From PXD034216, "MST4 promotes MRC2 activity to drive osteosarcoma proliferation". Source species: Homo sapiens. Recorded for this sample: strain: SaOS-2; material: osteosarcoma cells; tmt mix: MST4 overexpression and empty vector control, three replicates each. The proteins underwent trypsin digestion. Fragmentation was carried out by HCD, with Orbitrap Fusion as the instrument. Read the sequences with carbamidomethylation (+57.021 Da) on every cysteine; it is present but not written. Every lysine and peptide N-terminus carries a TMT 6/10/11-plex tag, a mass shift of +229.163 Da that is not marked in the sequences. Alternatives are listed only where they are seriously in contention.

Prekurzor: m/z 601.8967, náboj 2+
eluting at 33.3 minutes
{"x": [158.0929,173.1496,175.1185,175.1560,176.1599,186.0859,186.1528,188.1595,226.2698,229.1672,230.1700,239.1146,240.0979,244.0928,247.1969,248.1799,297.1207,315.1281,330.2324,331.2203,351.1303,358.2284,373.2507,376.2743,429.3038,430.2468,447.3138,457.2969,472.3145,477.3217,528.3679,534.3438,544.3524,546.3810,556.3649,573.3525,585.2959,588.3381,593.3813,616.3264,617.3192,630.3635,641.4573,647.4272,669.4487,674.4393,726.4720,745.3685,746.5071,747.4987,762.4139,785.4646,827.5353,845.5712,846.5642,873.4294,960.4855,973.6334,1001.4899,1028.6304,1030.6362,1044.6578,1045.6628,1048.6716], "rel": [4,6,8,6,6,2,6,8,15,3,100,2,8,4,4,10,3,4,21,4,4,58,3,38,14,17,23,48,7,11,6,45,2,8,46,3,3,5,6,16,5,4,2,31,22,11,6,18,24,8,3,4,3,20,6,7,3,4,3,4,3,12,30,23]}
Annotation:
- y1+, 376.2743
- y2+, 477.3217
- y3+, 534.3438
- y4+, 647.4272
- y6+, 845.5712
- b1+, 358.2284
- b2+, 457.2969
- b3+, 556.3649
- b4+, 669.4487
- b5+, 726.4720
- a1+, 330.2324
- a2+, 429.3038
- a3+, 528.3679
- a4+, 641.4573
- parent-NH3++, 593.3813
- intact tag, 230.1700
Peptide candidates:
1) QVVIGTK - 99%
Chemical formula: C49[13C]8H101N11[15N]2O14
Precursor mass error: -1.0 ppm
Share of listed intensity explained: 56%
Bonds covered: 6 of 6
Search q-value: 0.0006
Protein: WD repeat-containing protein 3 (WDR3, Q9UNX4)
Organism: Homo sapiens
Stretches of unproven order: none